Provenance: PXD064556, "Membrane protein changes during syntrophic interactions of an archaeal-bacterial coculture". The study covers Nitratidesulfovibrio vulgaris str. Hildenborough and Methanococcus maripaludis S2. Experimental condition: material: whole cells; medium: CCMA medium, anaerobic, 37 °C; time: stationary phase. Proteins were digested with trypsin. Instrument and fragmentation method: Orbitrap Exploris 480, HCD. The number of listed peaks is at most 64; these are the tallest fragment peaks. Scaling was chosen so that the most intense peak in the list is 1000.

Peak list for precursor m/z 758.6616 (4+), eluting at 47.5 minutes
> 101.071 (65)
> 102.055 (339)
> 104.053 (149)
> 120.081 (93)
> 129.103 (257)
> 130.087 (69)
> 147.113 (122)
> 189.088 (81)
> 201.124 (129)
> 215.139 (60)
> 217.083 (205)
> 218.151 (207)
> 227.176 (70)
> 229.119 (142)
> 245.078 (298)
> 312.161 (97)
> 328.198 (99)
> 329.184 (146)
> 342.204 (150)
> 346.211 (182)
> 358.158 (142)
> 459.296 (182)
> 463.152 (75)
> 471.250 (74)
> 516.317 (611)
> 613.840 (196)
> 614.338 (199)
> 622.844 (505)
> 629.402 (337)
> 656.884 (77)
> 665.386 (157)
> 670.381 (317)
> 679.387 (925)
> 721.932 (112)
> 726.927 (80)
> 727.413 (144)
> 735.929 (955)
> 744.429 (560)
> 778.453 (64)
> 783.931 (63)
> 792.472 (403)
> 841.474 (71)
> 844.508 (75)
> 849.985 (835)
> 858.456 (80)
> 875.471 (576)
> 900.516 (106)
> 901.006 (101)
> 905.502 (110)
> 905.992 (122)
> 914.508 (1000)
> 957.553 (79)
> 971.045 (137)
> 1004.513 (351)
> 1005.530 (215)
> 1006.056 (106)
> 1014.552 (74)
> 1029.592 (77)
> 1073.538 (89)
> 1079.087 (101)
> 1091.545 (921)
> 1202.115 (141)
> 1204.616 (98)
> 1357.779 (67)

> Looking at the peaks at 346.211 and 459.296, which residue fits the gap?
The spacing comes out at 113.085. That corresponds to leucine or isoleucine (L/I), residue mass 113.084.

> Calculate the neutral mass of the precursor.
Applying (m/z − 1.00728) × 4 yields 3030.617 Da.

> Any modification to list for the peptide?
Modifications to report: none.

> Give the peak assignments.
914.51: b17^2; 735.93: b14^2; 679.39: b13^2; 1091.55: y10; 849.99: b16^2; 516.32: y5; 875.47: y8; 744.43: y7; 622.84: b12^2; 792.47: b15^2; 1004.51: y9; 102.06: imm(E); 629.40: y6; 670.38: b13-18^2; 245.08: DE internal; 129.10: y1-18; 218.15: y2; 217.08: SE internal; 614.34: b12-18^2 isotope; 613.84: b12-18^2; 459.30: y4; 346.21: y3; 342.20: LLD internal; 104.05: imm(M); 329.18: y3-17; 727.41: b14-17^2; 229.12: LD internal; 1202.12: b22^2; 971.05: b18^2; 201.12: y2-17; 905.99: b17-17^2; 147.11: y1; 905.50: b17-18^2; 1006.06: b19-17^2; 1079.09: b20^2; 328.20: y3-18; 120.08: imm(F); 1073.54: y10-18; 189.09: SE-28 internal; 726.93: b14-18^2; 858.46: b24^3; 1029.59: b9; 463.15: SEMD internal; 844.51: b7; 471.25: LLDE internal; 841.47: b16-17^2; 227.18: IL internal; 130.09: y1-17; 101.07: imm(Q); 215.14: TI internal

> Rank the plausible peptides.
KLGRFELANGGTILLDEISEMDLGLQAK
Confidence in the match: 0.99
Runners-up: none in contention

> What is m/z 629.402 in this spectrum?
The m/z 629.402 peak is y6, meaning the last 6 residues (LGLQAK), charge 1+.